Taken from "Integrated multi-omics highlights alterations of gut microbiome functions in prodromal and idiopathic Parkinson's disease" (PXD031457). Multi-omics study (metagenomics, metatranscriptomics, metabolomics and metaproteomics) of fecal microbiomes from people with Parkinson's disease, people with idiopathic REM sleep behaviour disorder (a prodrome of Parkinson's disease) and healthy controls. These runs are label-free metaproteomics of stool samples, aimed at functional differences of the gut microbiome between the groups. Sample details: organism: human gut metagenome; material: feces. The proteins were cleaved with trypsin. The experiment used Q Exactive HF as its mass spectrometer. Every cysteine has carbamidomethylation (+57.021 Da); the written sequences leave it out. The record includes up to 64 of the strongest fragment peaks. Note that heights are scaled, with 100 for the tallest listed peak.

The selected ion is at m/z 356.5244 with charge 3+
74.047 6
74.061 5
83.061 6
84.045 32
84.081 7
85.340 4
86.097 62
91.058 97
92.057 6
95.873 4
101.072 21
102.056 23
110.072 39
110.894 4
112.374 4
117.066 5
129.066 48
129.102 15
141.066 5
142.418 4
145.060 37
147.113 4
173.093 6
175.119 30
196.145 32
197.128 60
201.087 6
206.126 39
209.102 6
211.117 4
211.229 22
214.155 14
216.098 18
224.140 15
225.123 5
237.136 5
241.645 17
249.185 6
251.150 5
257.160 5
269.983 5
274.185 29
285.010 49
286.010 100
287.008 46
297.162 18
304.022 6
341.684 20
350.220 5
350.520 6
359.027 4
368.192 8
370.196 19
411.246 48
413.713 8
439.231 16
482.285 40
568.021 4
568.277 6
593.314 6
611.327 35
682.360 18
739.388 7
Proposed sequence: QISGAEAHVR 0.99
Chemical formula: C44H74N16O15
Calculated monoisotopic mass: 1066.5520 Da
Mass error: -0.5 ppm
Intensity explained: 58%
Bonds covered: 8 of 9
Observed mass: 1066.551 Da
Residues the ladder does not order: Q1-I2
Labelled peaks:
175.119  y1
274.185  y2
411.246  y3
206.126  y3 2+
482.285  y4
241.645  y4 2+
611.327  y5
682.360  y6
341.684  y6 2+
739.388  y7
370.196  y7 2+
413.713  y8 2+
257.160  y2-NH3
593.314  y5-H2O
297.162  y5-H2O 2+
224.140  b2-H2O
225.123  b2-NH3
368.192  b4-H2O
439.231  b5-H2O
568.277  b6-H2O
101.072  a1
214.155  a2
350.520  precursor-H2O 3+
117.066  int SG-CO
129.066  int GA
145.060  int SG
173.093  int AE-CO
201.087  int AE
209.102  int AH
216.098  int SGA
237.136  int HV
84.045  imm. E-H2O
86.097  imm. L/I
102.056  imm. E
110.072  imm. H